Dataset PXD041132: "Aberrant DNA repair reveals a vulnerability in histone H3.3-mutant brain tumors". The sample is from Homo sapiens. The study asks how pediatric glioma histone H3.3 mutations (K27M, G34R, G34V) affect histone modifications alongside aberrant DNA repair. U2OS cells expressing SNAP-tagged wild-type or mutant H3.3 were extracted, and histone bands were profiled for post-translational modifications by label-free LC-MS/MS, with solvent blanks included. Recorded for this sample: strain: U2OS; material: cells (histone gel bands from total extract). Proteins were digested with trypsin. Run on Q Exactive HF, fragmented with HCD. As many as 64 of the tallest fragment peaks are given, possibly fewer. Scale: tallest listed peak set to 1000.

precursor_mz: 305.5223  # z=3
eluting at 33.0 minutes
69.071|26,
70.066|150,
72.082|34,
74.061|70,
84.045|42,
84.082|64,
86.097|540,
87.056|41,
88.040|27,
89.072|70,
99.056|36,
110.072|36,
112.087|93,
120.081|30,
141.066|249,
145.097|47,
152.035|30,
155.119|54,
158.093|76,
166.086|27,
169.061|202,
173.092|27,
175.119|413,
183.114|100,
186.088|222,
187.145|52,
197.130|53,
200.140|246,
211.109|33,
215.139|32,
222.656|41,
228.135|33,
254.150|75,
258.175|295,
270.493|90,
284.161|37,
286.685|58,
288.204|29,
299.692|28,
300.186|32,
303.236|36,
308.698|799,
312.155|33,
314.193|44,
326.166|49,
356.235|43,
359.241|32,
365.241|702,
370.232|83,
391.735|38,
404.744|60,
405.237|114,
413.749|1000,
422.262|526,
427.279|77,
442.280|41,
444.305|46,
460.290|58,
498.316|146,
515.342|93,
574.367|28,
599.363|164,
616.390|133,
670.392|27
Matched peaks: 74.06 imm. T, 86.10 imm. L/I, 87.06 imm. N, 112.09 imm. R-NH3, 145.10 internal TA-CO, 158.09 a2, 169.06 b2-NH3, 173.09 internal TA, 175.12 y1, 186.09 b2, 187.15 internal IT-CO, 197.13 internal IT-H2O, 200.14 internal NI-CO, 215.14 internal IT, 222.66 y3++, 228.14 internal NI, 258.18 y4++, 299.69 y5-H2O++, 300.19 y5-NH3++, 308.70 y5++, 314.19 y2-NH3, 356.24 y6-H2O++, 365.24 y6++, 413.75 y7-NH3++, 422.26 y7++, 427.28 y3-NH3, 442.28 internal TAIR, 444.31 y3, 498.32 y4-NH3, 515.34 y4, 599.36 y5-NH3, 616.39 y5
Top candidate: ANITAIRR
Probability correct: 99%
Modified residues: none; Calculated monoisotopic mass: 913.5457 Da; Precursor mass error: -0.7 ppm; Intensity explained: 77%; Bonds covered: 6 of 7; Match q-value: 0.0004; Protein: T-complex protein 1 subunit gamma (CCT3, P49368); Residues: 307-314